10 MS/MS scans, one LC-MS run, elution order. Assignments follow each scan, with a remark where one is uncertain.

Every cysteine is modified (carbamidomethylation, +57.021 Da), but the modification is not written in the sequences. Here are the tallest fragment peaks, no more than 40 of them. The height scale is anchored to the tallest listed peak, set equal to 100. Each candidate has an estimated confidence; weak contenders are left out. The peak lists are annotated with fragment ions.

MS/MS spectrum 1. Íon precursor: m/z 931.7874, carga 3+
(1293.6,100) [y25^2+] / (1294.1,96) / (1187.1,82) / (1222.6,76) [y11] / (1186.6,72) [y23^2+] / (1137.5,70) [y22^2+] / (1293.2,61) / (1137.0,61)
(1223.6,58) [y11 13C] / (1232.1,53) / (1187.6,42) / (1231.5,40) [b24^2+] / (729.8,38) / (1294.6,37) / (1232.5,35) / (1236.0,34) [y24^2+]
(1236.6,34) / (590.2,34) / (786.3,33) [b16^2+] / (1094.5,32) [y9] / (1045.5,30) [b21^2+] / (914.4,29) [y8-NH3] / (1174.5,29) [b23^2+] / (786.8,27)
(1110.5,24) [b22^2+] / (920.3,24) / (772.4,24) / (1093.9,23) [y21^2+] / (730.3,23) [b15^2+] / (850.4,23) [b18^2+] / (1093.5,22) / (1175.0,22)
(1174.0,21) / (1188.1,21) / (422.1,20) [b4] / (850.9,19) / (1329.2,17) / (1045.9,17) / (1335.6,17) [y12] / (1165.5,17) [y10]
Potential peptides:
#1 HANVVSGEAGGITQHIGAYQVEQN[Deamidated]GQK (0.80)
Neutral mass: 2792.340 Da

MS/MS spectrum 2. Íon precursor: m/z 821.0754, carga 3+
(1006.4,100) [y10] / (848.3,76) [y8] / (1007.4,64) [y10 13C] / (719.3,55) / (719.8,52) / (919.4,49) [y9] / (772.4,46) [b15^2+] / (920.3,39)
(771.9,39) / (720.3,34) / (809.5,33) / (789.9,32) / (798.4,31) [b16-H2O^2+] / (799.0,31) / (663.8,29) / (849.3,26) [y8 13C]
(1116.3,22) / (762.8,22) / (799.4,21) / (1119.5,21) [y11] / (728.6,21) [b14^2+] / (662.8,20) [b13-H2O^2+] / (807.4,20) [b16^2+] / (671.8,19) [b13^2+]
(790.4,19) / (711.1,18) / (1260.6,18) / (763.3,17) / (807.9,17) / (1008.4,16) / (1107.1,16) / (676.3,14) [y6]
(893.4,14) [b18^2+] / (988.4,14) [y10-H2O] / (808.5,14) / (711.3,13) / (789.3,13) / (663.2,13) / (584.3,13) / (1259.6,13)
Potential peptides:
#1 KISNNSEIAQVGTISAN[Deamidated]GDSEIGR (0.60)
Neutral mass: 2460.204 Da

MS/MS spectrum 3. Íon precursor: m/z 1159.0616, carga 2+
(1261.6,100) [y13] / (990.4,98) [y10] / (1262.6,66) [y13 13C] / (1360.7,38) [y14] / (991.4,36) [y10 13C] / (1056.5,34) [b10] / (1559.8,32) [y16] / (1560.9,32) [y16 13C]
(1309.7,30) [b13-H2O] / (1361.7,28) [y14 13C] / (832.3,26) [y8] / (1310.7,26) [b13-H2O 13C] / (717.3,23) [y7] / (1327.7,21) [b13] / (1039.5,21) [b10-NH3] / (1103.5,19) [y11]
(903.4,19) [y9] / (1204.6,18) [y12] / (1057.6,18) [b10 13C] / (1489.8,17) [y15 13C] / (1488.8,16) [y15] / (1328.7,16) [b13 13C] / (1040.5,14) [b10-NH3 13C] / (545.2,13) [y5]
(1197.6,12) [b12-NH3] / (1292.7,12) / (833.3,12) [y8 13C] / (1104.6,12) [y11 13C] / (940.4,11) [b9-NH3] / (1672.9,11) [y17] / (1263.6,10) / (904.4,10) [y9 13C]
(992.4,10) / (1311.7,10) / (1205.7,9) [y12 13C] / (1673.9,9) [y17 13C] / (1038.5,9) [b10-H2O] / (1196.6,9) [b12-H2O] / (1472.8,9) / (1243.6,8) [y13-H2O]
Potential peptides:
#1 ISNNSEIAQVGTISAN[Deamidated]GDAEIGR (0.98)
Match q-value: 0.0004
Neutral mass: 2316.109 Da

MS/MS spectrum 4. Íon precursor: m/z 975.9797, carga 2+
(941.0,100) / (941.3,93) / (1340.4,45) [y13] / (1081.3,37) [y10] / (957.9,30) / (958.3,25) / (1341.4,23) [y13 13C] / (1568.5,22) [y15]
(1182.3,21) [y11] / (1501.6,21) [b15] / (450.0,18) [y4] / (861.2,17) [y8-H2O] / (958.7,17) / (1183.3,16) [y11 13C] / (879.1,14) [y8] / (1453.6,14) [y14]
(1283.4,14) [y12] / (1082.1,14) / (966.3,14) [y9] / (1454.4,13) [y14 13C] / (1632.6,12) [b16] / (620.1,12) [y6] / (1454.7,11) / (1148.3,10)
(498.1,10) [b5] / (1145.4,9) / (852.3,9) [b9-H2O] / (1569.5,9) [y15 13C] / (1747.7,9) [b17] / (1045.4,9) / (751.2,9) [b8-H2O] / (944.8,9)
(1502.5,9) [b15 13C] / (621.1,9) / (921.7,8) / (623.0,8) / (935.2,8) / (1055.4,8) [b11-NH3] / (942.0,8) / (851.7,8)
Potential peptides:
#1 VIGIDLGTTN[Deamidated]SCVAVMDGK (0.98)
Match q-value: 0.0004
Neutral mass: 1949.945 Da

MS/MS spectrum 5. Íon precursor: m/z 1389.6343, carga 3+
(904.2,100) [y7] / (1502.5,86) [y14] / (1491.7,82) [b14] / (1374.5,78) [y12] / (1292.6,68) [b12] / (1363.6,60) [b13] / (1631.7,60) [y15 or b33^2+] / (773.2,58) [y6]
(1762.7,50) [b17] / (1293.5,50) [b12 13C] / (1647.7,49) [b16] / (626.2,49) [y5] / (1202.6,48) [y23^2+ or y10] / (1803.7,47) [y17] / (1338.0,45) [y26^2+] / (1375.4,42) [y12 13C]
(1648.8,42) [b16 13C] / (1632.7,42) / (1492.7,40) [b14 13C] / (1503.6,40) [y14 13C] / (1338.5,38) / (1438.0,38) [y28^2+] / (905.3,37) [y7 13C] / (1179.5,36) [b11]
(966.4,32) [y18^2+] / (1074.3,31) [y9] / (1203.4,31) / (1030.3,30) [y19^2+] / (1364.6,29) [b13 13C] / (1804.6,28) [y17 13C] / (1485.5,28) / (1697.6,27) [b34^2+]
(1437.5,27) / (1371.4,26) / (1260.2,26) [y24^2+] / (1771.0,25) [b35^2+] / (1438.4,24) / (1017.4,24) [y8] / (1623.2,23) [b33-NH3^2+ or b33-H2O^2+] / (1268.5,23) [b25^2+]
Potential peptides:
#1 IDVLLHSQSADIAQGVDSAADQQGDEGAGDQGIMFGYACR via the M+1 peak (0.90)
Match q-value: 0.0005
Neutral mass: 4165.881 Da (M+1 peak)

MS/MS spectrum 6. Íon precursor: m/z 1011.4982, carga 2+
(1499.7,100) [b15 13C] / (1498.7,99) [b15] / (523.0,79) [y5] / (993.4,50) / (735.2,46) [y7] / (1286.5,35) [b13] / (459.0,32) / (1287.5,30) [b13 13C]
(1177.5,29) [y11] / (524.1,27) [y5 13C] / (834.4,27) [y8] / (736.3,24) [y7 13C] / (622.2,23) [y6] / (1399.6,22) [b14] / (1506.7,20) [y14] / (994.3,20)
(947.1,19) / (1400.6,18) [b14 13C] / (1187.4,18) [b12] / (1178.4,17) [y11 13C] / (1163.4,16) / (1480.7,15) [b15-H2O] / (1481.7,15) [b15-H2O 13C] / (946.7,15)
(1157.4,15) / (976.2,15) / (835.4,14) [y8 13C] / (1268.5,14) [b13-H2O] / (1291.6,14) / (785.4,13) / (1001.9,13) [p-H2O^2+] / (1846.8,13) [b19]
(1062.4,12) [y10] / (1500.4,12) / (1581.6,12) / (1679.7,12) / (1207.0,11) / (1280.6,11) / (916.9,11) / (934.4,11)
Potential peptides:
#1 DAGVTASEIDEVVLVGGM[Oxidation]SR via the M+1 peak (0.90)
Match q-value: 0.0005
Neutral mass: 2020.982 Da (M+1 peak)

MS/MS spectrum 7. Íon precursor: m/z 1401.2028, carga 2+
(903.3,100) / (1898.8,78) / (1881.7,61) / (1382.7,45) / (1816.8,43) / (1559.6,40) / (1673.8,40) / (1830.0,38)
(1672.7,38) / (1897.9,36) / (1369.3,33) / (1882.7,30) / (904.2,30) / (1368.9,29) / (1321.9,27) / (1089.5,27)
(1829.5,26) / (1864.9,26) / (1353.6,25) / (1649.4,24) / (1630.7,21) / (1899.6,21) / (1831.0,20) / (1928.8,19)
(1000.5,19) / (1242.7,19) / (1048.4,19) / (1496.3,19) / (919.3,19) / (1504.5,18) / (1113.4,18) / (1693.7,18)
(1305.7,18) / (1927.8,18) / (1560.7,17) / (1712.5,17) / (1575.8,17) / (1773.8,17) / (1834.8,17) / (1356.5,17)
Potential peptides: no peptide assigned
Neutral mass: 2800.391 Da

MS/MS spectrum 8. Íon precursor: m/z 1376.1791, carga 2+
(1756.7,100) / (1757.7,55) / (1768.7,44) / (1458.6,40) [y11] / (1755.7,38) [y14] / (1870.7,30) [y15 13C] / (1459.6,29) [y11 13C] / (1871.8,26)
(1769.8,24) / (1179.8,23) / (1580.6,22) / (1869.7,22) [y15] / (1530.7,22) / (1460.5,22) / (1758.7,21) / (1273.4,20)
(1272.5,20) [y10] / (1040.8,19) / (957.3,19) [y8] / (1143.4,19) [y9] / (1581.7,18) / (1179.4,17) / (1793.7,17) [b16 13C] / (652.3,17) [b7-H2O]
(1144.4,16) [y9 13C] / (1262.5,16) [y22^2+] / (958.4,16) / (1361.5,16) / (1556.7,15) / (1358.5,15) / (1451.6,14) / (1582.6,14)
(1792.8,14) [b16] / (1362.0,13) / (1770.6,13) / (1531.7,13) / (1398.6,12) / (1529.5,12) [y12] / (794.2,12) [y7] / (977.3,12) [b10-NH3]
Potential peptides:
#1 LLGTVGEPINPEAWEWYYNVVGDK via the M+2 peak (0.90)
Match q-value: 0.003
Neutral mass: 2750.344 Da (M+2 peak)

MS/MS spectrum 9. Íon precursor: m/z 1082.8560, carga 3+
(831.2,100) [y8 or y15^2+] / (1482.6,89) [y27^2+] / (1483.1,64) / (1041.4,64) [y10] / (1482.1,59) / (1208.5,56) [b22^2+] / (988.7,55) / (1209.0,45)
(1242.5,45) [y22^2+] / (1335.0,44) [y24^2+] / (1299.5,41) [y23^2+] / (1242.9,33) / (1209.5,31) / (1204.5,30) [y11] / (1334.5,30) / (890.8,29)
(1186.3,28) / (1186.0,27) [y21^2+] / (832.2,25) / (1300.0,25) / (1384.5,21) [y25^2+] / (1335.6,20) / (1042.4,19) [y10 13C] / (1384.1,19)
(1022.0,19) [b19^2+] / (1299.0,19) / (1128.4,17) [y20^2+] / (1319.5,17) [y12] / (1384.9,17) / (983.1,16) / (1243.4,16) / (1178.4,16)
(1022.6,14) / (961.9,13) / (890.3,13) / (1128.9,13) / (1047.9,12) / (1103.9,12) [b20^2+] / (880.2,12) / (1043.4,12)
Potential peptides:
#1 LGIPVVAIIDSNCDPDLIDYPIPGNDDASR and a sodium ion in place of a proton (+21.982 Da), position not fixed by the fragments (0.40)
Neutral mass: 3245.546 Da

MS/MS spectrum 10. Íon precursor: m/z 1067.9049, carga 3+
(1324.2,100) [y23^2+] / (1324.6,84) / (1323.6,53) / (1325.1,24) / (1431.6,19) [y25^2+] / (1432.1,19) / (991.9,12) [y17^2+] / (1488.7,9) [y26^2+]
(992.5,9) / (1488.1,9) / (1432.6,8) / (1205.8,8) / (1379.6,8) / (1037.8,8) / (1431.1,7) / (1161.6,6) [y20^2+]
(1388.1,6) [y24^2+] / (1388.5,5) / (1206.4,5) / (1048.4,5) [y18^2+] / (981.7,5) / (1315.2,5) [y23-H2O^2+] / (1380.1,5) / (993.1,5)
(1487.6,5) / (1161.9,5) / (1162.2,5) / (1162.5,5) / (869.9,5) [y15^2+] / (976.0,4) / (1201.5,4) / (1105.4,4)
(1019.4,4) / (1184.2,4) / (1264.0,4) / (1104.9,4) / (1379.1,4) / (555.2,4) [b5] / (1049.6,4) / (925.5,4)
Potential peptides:
#1 LLLSQPDLLLLDEPTN[Deamidated]HLDAETIAWLEK (0.75)
Neutral mass: 3200.693 Da

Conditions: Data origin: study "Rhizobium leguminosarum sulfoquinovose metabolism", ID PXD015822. The sample was prepared from Rhizobium cf. leguminosarum. The study examines how Rhizobium leguminosarum metabolises sulfoquinovose by comparing whole-cell proteomes of cultures grown with and without sulfoquinovose. Five biological replicates per growth condition were analysed by label-free quantification. Sample details: material: whole cell lysate; treatment: sulfoquinovose. Proteins were subjected to digestion with trypsin. Mass spectrometer: LTQ Orbitrap Elite. Fragmentation method: CID. Fragment tolerance: 0.5 m/z.